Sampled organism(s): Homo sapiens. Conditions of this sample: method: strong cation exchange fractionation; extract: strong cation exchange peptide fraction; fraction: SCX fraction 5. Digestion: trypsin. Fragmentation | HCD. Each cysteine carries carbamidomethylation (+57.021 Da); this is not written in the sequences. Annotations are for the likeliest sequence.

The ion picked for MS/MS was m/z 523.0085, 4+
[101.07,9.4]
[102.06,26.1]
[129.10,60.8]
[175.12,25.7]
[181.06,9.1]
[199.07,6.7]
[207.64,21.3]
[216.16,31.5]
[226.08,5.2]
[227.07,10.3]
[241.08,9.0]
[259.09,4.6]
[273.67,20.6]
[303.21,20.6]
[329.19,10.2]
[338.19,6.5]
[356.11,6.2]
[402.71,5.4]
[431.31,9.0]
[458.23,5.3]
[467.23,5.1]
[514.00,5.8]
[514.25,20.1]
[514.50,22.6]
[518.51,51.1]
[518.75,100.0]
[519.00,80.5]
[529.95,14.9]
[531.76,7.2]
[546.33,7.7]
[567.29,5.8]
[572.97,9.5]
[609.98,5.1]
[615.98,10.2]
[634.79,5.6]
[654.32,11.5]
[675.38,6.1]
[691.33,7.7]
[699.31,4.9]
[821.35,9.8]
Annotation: a1 = 101.07 | Imm-E = 102.06 | y1 = 175.12 | y3-NH3(2+) = 207.64 | y3(2+) = 216.16 | b2-H2O = 226.08 | b2-NH3 = 227.07 | internal EE-H2O = 241.08 | internal EE = 259.09 | y4(2+) = 273.67 | y2 = 303.21 | y5-H2O(2+) = 329.19 | y5(2+) = 338.19 | b3-NH3 = 356.11 | y6(2+) = 402.71 | y3 = 431.31 | y7-H2O(2+) = 458.23 | y7(2+) = 467.23 | prec-H2O(4+) = 518.51 | prec-NH3(4+) = 518.75 | prec-NH3(4+) iso1 = 519.00 | y12(3+) = 529.95 | y8(2+) = 531.76 | y4 = 546.33 | y13(3+) = 572.97 | y14(3+) = 615.98 | b10-NH3(2+) = 634.79 | y15(3+) = 654.32 | y5 = 675.38 | b11-NH3(2+) = 699.31 | b13-NH3(2+) = 821.35
Top hit: QDEEQRLKEEEEDKKR
Match confidence: almost certain
Chemical formula: C84H141N27O35 | Matched intensity: 79% | Cleavages seen: 12 of 15 | Protein: Calreticulin (CALR, P27797) | Observed mass: 2088.005 Da